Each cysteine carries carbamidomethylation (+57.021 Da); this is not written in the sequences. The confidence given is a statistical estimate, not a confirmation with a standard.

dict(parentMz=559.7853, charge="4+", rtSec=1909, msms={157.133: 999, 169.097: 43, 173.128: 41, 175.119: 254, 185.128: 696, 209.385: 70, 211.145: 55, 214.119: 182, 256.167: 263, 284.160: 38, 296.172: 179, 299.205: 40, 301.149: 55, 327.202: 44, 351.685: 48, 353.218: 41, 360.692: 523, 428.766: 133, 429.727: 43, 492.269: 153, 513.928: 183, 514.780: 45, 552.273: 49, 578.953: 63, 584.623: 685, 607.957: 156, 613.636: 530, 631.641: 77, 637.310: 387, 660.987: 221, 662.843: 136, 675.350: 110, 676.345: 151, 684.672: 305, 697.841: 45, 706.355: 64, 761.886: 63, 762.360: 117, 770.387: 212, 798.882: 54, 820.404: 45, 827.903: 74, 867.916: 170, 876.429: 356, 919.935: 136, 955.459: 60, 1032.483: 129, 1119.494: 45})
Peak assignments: 175.119: y1 +R, 296.172: y4++ +PYR, 360.692: y5++ +E, 662.843: y10++, 706.355: y11++ +S, 770.387: y12++ +Q, 513.928: y12+++, 827.903: y13++ +D, 552.273: y13+++, 876.429: y14++ +P, 584.623: y14+++, 919.935: y15++ +S, 613.636: y15+++, 955.459: y16++ +A, 637.310: y16+++, 660.987: y17+++ +A, 684.672: y18+++ +A, 185.128: b2 +AL, 256.167: b3 +A, 327.202: b4 +A, 351.685: y5-H2O++, 697.841: y11-NH3++, 761.886: y12-NH3++, 867.916: y14-NH3++, 157.133: a2, 299.205: a4, 214.119: internal-AAA, 301.149: internal-AAAS
Sequences that fit: {"ALAAASPDQSPHRVDEPYRR": "99%"}
Mods: none; Calculated mass: 2235.1145 Da; Matched intensity: 81%; Bond coverage: 12 of 19; Precursor neutral mass: 2235.112 Da; Order not shown by the fragments: A1-L2, P11-D15, P17-R19

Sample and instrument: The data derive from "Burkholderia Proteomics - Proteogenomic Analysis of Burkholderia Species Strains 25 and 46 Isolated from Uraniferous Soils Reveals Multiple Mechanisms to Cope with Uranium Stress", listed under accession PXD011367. The sample analysed here came from Burkholderia sp. H5.7(2011). Sample details: strain: SRS-46; genome: SAMN08567954; material: cells; treatment: uranyl nitrate; dose: 1000 µM uranium; time: 1 day; medium: 4 M medium with 0.04% yeast extract. The digest was prepared with trypsin. Acquisition instrument: Q Exactive.